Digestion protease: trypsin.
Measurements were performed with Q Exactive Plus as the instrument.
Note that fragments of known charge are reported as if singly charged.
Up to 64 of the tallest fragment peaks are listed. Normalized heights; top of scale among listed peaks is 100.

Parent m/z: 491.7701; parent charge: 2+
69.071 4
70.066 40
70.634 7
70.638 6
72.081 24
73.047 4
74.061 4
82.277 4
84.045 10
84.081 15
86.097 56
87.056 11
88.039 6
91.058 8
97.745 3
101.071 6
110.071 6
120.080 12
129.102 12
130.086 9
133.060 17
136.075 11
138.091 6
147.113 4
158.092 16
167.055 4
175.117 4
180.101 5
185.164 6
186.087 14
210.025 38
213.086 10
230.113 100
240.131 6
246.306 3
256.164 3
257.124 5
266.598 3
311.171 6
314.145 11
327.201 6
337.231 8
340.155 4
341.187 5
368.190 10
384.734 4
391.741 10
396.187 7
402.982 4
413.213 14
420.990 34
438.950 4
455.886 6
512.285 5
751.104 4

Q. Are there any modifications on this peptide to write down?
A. None to report.

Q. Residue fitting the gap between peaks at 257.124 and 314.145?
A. gap=57.021; residue=glycine (G); residue mass=57.021

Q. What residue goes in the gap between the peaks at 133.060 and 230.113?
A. Peak-to-peak difference 97.053; matches proline (P), residue mass 97.053.

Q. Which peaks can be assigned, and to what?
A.
133.060 y1
230.113 y2
186.087 b2
257.124 b3
314.145 b4
413.213 b5
512.285 b6
213.086 y2-NH3
396.187 b5-NH3
87.056 a1
158.092 a2
256.164 int GVV
327.201 int AGVV
70.066 Imm-P
72.081 Imm-V
84.045 Imm-Q-NH3
86.097 Imm-L/I
101.071 Imm-Q

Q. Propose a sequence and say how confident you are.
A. NAAGVVIQPN (confident)

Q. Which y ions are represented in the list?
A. y1 and y2.

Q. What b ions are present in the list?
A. b2, b3, b4, b5 and b6.

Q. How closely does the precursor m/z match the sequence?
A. The calculated value is m/z 491.7694, and the resulting error is +1.3 ppm.